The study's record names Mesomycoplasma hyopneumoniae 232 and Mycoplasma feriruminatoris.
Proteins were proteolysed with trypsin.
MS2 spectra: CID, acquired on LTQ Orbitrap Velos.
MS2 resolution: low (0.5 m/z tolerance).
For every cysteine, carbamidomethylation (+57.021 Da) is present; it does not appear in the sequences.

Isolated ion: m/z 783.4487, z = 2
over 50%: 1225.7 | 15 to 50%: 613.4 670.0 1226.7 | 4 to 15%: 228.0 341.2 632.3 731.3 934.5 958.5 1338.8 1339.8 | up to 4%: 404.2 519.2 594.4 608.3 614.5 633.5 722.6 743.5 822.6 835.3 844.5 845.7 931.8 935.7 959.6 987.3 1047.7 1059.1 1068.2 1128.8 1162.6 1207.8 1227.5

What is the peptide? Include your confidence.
{"VQIPGLNLVLDQEK": "99%"}

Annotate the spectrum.
y11 1225.7; y11 M+1 1226.7; y12^2+ 670.0; y11^2+ 613.4; y12 1338.8; b3 341.2; y5 632.3; y8 958.5; y12 M+1 1339.8; y6 731.3; b9 934.5; b2 228.0; y4 519.2; y7 844.5; b6 608.3; y10 1128.8; y8 M+1 959.6; b9 M+1 935.7; b10 1047.7; y3 404.2; b11 1162.6

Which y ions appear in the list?
y3, y4, y5, y6, y7, y8, y10, y11 and y12.

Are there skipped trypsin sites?
No.

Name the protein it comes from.
Acetate kinase (ackA, Q600F0, Mesomycoplasma hyopneumoniae), residues 345 to 358.